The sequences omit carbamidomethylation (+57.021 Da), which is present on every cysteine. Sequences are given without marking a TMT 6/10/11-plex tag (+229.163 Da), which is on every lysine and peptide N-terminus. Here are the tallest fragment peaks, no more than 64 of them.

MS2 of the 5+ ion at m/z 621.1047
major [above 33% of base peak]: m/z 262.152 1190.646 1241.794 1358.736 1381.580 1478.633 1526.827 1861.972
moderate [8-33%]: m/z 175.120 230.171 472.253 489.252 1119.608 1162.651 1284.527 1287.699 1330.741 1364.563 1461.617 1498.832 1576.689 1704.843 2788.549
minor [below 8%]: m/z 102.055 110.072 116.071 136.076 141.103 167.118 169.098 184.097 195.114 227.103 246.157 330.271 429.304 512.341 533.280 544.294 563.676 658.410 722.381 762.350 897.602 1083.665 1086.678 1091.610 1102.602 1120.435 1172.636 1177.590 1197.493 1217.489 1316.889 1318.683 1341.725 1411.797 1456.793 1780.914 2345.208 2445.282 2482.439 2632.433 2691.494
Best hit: SGDGSEKAPAPAPPPSGSTSCGDRDSR
Est. probability: 99%
Calculated monoisotopic mass: 3100.4885 Da; Precursor error: -0.5 ppm; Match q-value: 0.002; Source protein: Splicing factor, arginine/serine-rich 19 (SCAF1, Q9H7N4); Organism: Homo sapiens
Interpreted peaks: E immonium = 102.055; internal-AP-CO = 141.103; internal-PP-CO = 167.118; internal-AP = 169.098; y1 = 175.120; internal-PP = 195.114; whole tag = 230.171; y2 = 262.152; internal-KA = 429.304; b3 = 489.252; y4 = 533.280; b6 = 762.350; a7 = 1091.610; b7 = 1119.608; a8 = 1162.651; b8-H2O = 1172.636; b8 = 1190.646; y11 = 1197.493; y12 = 1284.527; b9 = 1287.699; a10 = 1330.741; b10 = 1358.736; y13-NH3 = 1364.563; y13 = 1381.580; y14-NH3 = 1461.617; y14 = 1478.633; a12 = 1498.832; b12 = 1526.827

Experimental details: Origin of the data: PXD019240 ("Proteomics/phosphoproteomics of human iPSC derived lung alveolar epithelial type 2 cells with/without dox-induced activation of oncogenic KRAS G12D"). The specimen is from Homo sapiens. Conditions of this sample: strain: iPSC line with NKX2-1 GFP and SFTPC tdTomato reporters; material: iPSC-derived alveolar epithelial type 2 cells; genotype: doxycycline-inducible KRAS G12D in AAVS1; extract: whole proteome; tmt mix: doxycycline vs vehicle. Enzyme: trypsin. Mass spectrometer used: Q Exactive HF-X. The peak lists were processed by MaxQuant, which moves fragments of known charge to their 1+ m/z.